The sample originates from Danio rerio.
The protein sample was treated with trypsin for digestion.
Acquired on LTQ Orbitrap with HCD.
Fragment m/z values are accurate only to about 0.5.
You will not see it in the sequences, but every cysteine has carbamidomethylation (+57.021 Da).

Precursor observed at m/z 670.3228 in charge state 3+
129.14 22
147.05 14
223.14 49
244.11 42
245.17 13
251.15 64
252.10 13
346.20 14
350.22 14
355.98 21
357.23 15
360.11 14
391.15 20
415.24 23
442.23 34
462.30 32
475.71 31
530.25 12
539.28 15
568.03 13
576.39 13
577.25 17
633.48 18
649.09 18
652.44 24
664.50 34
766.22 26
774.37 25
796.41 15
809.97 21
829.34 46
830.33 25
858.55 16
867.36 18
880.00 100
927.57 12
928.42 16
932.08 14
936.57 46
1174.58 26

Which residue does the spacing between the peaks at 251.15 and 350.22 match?
Subtraction gives 99.07, which matches the residue mass of valine (V) (99.07).

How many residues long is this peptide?
Residue count: 17.

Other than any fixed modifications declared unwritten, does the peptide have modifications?
Nope.

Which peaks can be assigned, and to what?
* 147.05 = y1
* 391.15 = y3
* 462.30 = y4
* 577.25 = y5
* 829.34 = y7
* 415.24 = y7++
* 928.42 = y8
* 530.25 = y9++
* 1174.58 = y10
* 880.00 = y15++
* 936.57 = y16++
* 251.15 = b2
* 350.22 = b3
* 475.71 = b8++
* 774.37 = b13++
* 809.97 = b14++
* 858.55 = b15++
* 932.08 = b16++
* 129.14 = y1-H2O
* 927.57 = y16-H2O++
* 223.14 = a2
* 664.50 = parent-H2O+++

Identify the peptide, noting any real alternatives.
HLVENNKDMVHDDAPFK, 99%

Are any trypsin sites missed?
Yes, 1: after K7.

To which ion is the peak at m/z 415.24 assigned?
You are looking at y7++ at m/z 415.24, which corresponds to the last 7 residues (HDDAPFK), charge 2+.